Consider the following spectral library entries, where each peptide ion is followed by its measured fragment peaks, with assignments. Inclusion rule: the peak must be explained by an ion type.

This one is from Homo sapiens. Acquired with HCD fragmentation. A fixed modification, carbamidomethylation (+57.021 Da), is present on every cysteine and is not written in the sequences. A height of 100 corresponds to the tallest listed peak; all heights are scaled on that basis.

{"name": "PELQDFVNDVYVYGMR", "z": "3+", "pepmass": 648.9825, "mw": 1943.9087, "ms2": [[120.0818, 18, "F immonium"], [136.0766, 41, "Y immonium"], [158.0934, 6, "y1-NH3"], [175.1201, 21, "y1"], [199.1091, 9, "a2"], [202.0840, 3, "ND-CO internal"], [214.1203, 3, "VN internal"], [221.0936, 3, "YG internal"], [227.1039, 24, "b2"], [230.0786, 14, "ND internal"], [235.1106, 4, "DF-CO internal"], [235.1454, 23, "VY-CO internal"], [242.1512, 2, "LQ internal"], [244.0939, 2, "QD internal"], [263.1041, 4, "DF internal"], [263.1403, 8, "VY internal"], [289.1343, 3, "y2-NH3"], [306.1613, 3, "y2"], [320.1622, 3, "VYG internal"], [329.1480, 14, "VND internal"], [340.1886, 15, "b3"], [346.1559, 6, "y3-NH3"], [357.1779, 4, "LQD internal"], [362.1724, 2, "DFV internal"], [363.1830, 25, "y3"], [391.1626, 2, "QDF internal"], [450.2383, 3, "b4-H2O"], [468.2492, 21, "b4"], [490.2301, 2, "QDFV internal"], [509.2207, 13, "y4-NH3"], [526.2475, 77, "y4"], [565.2640, 7, "b5-H2O"], [583.2755, 29, "b5"], [625.3162, 51, "y5"], [712.3326, 4, "b6-H2O"], [730.3450, 20, "b6"], [771.3571, 4, "y6-NH3"], [788.3804, 100, "y6"], [801.4180, 2, "a7"], [829.4146, 9, "b7"], [887.4457, 9, "y7"], [943.4662, 3, "b8"], [1002.4796, 6, "y8"], [1040.4739, 2, "b9-H2O"], [1041.4657, 2, "b9-NH3"], [1058.4851, 21, "b9"], [1116.5259, 6, "y9"]]}
Assignment confidence: very strong, 99%

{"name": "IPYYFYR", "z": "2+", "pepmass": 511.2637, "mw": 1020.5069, "ms2": [[120.0817, 4, "F immonium"], [136.0766, 19, "Y immonium"], [158.0934, 4, "y1-NH3"], [175.1200, 17, "y1"], [183.1503, 8, "a2"], [211.1452, 5, "b2"], [233.1298, 56, "PY-CO internal"], [261.1249, 20, "PY internal"], [283.1458, 7, "YF-CO internal"], [299.1406, 8, "YY-CO internal"], [311.1408, 7, "YF internal"], [321.1576, 12, "y2-NH3"], [327.1358, 5, "YY internal"], [338.1840, 6, "y2"], [424.1893, 6, "PYY internal"], [454.7211, 6, "y6++"], [468.2270, 6, "y3-NH3"], [474.2049, 4, "YYF internal"], [485.2538, 24, "y3"], [571.2588, 2, "PYYF internal"], [631.2922, 5, "y4-NH3"], [648.3177, 100, "y4"], [794.3560, 3, "y5-NH3"], [811.3818, 70, "y5"], [891.4058, 1, "y6-NH3"], [908.4351, 30, "y6"]]}
Assignment confidence: very strong, 99%

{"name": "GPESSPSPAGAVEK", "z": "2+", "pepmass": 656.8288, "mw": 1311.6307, "ms2": [[127.0876, 17, "a2"], [129.1032, 3, "y1-H2O"], [147.1138, 2, "y1"], [155.0828, 22, "b2"], [169.0988, 2, "PA internal"], [185.0937, 2, "SP internal"], [227.1039, 15, "PE internal"], [228.1362, 6, "GAV internal"], [256.1308, 8, "a3"], [266.1160, 6, "b3-H2O"], [276.1578, 3, "y2"], [284.1261, 21, "b3"], [296.1269, 10, "PES-H2O internal"], [297.1586, 2, "PAGA internal"], [314.1382, 6, "PES internal"], [343.1637, 2, "a4"], [353.1492, 9, "b4-H2O"], [371.1588, 7, "b4"], [375.2268, 2, "y3"], [396.2271, 3, "PAGAV internal"], [430.1954, 2, "a5"], [440.1822, 16, "b5-H2O"], [458.1915, 7, "b5"], [481.2455, 3, "PSPAGA internal"], [503.2858, 7, "y5"], [628.3207, 3, "y13++"], [671.3763, 23, "y7"], [758.4108, 7, "y8"], [855.4645, 100, "y9"], [924.4921, 3, "y10-H2O"], [942.4983, 25, "y10"], [1029.5299, 33, "y11"], [1158.5753, 3, "y12"]]}
Assignment confidence: very strong, 99%

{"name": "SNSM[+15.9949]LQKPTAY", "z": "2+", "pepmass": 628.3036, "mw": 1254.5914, "ms2": [[136.0757, 46, "Y immonium"], [171.1124, 14, "PT-CO internal"], [173.0919, 15, "TA internal"], [181.0971, 30, "PT-H2O internal"], [182.0812, 100, "y1"], [184.0721, 5, "b2-H2O"], [185.0554, 21, "b2-NH3"], [199.1073, 24, "PT internal"], [202.0822, 67, "b2"], [217.0642, 11, "SM[+15.9949]-H2O internal"], [226.1544, 21, "KP internal"], [233.1318, 5, "M[+15.9949]L-CO internal"], [235.0748, 49, "SM[+15.9949] internal"], [242.1500, 34, "LQ internal"], [252.1339, 36, "PTA-H2O internal"], [253.1172, 38, "y2"], [261.1259, 13, "M[+15.9949]L internal"], [270.1443, 36, "PTA internal"], [271.1032, 41, "b3-H2O"], [272.0864, 20, "b3-NH3"], [289.1139, 20, "b3"], [330.1457, 6, "SM[+15.9949]L-H2O internal"], [348.1584, 22, "SM[+15.9949]L internal"], [370.2440, 10, "LQK internal"], [389.1845, 14, "M[+15.9949]LQ internal"], [398.2404, 38, "KPTA internal"], [418.1394, 25, "b4-H2O"], [419.1216, 19, "b4-NH3"], [433.2076, 6, "y4-H2O"], [436.1490, 15, "b4"], [442.7134, 8, "b8-H2O++"], [451.2184, 100, "y4"], [476.2167, 19, "SM[+15.9949]LQ internal"], [485.2352, 11, "b5-CH4SO"], [521.2394, 6, "a5"], [531.2250, 13, "b5-H2O"], [532.2102, 14, "b5-NH3"], [549.2343, 14, "b5"], [561.3044, 26, "y5-H2O"], [579.3143, 80, "y5"], [613.2957, 15, "b6-CH4SO"], [659.2824, 13, "b6-H2O"], [660.2718, 6, "b6-NH3"], [677.2948, 12, "b6"], [689.3691, 19, "y6-H2O"], [690.3520, 28, "y6-NH3"], [707.3738, 23, "y6"], [820.4613, 40, "y7"], [967.5005, 6, "y8"], [1054.5302, 11, "y9"]]}
Assignment confidence: very strong, 99%